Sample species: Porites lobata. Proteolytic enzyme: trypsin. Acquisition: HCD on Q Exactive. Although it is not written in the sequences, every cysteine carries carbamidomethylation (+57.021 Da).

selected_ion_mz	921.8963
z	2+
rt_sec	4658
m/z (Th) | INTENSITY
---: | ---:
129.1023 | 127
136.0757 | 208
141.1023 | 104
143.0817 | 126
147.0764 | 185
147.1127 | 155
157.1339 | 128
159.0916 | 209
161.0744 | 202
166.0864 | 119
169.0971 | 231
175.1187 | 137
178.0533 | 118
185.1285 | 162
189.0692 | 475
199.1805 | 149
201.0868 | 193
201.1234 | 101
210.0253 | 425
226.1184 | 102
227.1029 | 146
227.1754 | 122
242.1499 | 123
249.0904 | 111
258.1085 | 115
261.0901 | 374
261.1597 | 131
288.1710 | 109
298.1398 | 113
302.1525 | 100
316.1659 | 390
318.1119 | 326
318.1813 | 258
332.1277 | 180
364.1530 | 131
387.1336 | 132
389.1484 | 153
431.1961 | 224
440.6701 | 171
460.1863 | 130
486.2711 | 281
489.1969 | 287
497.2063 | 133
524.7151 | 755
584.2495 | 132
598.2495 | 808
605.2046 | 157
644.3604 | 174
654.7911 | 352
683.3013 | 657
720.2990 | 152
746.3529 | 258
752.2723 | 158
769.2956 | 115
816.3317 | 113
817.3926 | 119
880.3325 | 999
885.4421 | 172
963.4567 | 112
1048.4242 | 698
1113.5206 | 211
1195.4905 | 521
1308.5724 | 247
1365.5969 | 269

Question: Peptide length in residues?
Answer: 17 residues long.

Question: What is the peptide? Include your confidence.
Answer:
1. CPEAM[Oxidation]FQPAFLGMEAAG 95%

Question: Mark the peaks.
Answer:
y2: 147.0764
internal PEA: 298.1398
internal LGM: 302.1525
internal PAF: 316.1659
internal GME: 318.1119
internal FLG: 318.1813
internal MEA: 332.1277
b3: 387.1336
internal GMEA: 389.1484
internal LGME: 431.1961
y5-H2O: 460.1863
internal PAFLG: 486.2711
b5: 605.2046
internal PEAM[Oxidation]FQ: 720.2990
b6: 752.2723
b7-CH4SO: 816.3317
b7: 880.3325
y10: 963.4567
b9: 1048.4242
b10: 1195.4905
b11: 1308.5724
b12: 1365.5969